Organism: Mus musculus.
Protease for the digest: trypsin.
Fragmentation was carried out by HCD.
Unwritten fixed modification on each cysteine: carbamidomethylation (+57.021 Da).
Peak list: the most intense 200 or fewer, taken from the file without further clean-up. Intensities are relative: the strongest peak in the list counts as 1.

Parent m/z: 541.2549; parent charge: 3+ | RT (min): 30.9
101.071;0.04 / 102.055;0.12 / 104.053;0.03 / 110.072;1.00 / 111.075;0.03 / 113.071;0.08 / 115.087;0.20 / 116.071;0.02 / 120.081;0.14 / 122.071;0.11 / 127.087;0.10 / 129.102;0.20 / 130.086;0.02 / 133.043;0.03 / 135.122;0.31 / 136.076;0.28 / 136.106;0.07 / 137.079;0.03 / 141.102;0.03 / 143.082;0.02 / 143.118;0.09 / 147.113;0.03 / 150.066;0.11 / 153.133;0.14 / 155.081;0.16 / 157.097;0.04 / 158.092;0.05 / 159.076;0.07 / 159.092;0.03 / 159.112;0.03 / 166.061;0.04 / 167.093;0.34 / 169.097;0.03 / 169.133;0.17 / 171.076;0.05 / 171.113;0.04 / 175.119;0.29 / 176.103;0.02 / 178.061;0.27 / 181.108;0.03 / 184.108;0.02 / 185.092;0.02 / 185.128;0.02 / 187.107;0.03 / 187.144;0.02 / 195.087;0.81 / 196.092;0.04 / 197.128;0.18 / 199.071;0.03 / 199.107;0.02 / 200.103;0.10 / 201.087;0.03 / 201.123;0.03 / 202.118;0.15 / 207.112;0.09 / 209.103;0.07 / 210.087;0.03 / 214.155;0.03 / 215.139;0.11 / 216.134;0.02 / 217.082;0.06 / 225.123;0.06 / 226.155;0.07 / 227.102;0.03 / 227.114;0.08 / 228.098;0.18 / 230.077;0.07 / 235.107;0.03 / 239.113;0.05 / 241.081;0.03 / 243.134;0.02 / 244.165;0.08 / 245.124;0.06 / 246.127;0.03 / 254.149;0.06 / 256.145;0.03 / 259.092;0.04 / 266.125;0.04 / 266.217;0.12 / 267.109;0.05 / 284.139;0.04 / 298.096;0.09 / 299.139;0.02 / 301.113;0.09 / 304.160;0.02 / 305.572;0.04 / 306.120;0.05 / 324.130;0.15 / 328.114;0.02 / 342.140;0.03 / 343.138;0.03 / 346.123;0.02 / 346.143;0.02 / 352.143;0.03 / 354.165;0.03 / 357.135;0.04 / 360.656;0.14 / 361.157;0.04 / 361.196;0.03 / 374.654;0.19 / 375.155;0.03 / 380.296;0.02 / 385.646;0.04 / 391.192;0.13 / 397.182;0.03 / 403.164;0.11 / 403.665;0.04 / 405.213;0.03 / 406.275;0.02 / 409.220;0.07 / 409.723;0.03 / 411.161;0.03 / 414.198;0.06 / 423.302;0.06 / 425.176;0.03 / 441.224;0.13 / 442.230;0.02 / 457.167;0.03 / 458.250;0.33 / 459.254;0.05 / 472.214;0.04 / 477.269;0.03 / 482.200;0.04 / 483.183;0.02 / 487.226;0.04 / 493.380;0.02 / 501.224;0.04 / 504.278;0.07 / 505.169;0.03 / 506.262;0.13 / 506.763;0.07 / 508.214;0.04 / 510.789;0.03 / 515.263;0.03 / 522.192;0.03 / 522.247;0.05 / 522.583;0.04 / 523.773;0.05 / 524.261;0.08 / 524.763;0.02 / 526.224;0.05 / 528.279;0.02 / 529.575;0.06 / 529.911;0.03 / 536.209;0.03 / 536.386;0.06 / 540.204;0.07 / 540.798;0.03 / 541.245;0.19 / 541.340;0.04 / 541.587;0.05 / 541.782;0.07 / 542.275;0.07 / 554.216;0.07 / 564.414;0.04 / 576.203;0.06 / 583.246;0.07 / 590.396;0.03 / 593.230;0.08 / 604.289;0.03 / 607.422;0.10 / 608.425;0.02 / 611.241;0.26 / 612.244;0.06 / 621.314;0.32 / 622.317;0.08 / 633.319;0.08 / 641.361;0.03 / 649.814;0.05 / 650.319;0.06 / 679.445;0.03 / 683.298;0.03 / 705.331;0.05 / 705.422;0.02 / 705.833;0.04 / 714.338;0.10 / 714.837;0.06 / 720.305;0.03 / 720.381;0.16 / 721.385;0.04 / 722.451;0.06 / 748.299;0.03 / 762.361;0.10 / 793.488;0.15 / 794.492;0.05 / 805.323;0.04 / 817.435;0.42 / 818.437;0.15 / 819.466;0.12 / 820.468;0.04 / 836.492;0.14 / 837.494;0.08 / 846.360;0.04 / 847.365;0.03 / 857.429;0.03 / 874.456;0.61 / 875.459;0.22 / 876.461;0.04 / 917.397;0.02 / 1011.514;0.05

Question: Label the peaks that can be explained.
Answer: 175.119: y1 +R, 361.196: y2 +W, 458.250: y3 +P, 621.314: y4 +Y, 720.381: y5 +V, 817.435: y6 +P, 409.220: y6^2, 874.456: y7 +G, 1011.514: y8 +H, 506.262: y8^2, 649.814: y11^2 +SEA, 714.338: y12^2 +E, 522.247: y13^3 +H, 195.087: b2 +GH, 324.130: b3 +E, 411.161: b4 +S, 611.241: b6 +EA, 748.299: b7 +H, 374.654: b7^2, 805.323: b8 +G, 403.164: b8^2, 501.224: b10^2 +PV, 158.092: y1-NH3, 441.224: y3-NH3, 604.289: y4-NH3, 857.429: y7-NH3, 705.331: y12-H2O^2, 522.192: b5-H2O, 593.230: b6-H2O, 167.093: a2, 583.246: a6, 720.305: a7, 127.087: internal GP-CO, 155.081: internal GP, 169.133: internal PV-CO, 181.108: internal AH-CO, 197.128: internal PV, 199.071: internal ES-H2O, 201.087: internal EA, 209.103: internal AH, 217.082: internal ES, 239.113: internal HE-CO, 254.149: internal GPV, 256.145: internal PW-CO, 266.125: internal AHG, 267.109: internal HE, 284.139: internal PW, 328.114: internal ESE-H2O, 346.123: internal ESE, 425.176: internal SEAH, 483.183: internal HESE, 102.055: imm(E), 110.072: imm(H), 136.076: imm(Y), 159.092: imm(W), 111.075: imm(H) isotope, 137.079: imm(Y) isotope, 196.092: b2 isotope, 375.155: b7^2 isotope, 403.665: b8^2 isotope, 409.723: y6^2 isotope, 442.230: y3-NH3 isotope, 459.254: y3 isotope, 506.763: y8^2 isotope, 522.583: y13^3 isotope, 612.244: b6 isotope, 622.317: y4 isotope, 650.319: y11^2 isotope, 705.833: y12-H2O^2 isotope, 714.837: y12^2 isotope, 721.385: y5 isotope, 818.437: y6 isotope, 875.459: y7 isotope, 876.461: y7 2nd isotope

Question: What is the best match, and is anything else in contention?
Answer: GHESEAHGPVYPWR (confident, 99%)